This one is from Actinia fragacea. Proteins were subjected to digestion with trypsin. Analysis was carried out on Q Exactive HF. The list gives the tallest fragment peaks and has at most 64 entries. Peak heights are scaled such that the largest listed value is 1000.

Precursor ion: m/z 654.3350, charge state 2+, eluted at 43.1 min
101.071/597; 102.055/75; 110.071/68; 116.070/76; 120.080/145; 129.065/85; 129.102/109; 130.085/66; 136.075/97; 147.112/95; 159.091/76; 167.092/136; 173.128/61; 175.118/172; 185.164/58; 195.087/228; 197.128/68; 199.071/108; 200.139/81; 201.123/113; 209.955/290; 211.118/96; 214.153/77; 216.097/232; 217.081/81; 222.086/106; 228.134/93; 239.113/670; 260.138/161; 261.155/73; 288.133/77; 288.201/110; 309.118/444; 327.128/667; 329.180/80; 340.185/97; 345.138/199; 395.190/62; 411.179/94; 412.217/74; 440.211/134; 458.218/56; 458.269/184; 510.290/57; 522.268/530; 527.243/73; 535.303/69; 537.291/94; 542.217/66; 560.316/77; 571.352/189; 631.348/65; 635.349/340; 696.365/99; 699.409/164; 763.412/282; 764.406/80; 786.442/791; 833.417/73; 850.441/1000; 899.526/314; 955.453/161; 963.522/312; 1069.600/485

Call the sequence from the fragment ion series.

The precursor ion (m/z 654.3350, charge 2+) has a neutral mass of 1306.655 Da.

Start at 19.018 (water plus a proton) and follow the y series from the C-terminus:
y1 175.118: +156.100 = R
y2 288.201: +113.083 = L/I
y4 522.268: +234.067 = a gap that may be M(+15.99) + S (this step gives no order)
y5 635.349: +113.081 = L/I
y6 763.412: +128.063 = Q
y7 850.441: +87.029 = S
y8 963.522: +113.081 = L/I
Intact peptide (MH+) less the final y ion: 344.14 = a stretch of undetermined residues

From the N-terminus, the b series, with one proton (1.007) as its origin:
b2 217.081: +216.074 = a gap that may be D + T, or E + S (this step gives no order)
b3 345.138: +128.057 = Q
b4 458.218: +113.080 = L/I

The steps fix [gap 216.074]QLSQL[gap 234.067]LR, where a mass stands for residues that they leave open. L = Leu or Ile.

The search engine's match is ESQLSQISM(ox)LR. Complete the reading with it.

216.074: ES, 216.075 by calculation
234.067: SM(ox), 234.067 by calculation
Whole peptide: calculated 1306.655 Da, measured 1306.655.

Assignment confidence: 99%
Interpreted peaks:
| m/z | ion |
|---|---|
| 101.07 | imm. Q |
| 102.06 | a(1) |
| 175.12 | y(1) |
| 199.07 | b(2)-H2O |
| 217.08 | b(2) |
| 288.20 | y(2) |
| 327.13 | b(3)-H2O |
| 329.18 | int SQL |
| 345.14 | b(3) |
| 440.21 | b(4)-H2O |
| 458.22 | b(4) |
| 458.27 | y(4)-CH4SO |
| 522.27 | y(4) |
| 527.24 | b(5)-H2O |
| 537.29 | y(9)-H2O++ |
| 571.35 | y(5)-CH4SO |
| 635.35 | y(5) |
| 699.41 | y(6)-CH4SO |
| 763.41 | y(6) |
| 786.44 | y(7)-CH4SO |
| 833.42 | y(7)-NH3 |
| 850.44 | y(7) |
| 899.53 | y(8)-CH4SO |
| 963.52 | y(8) |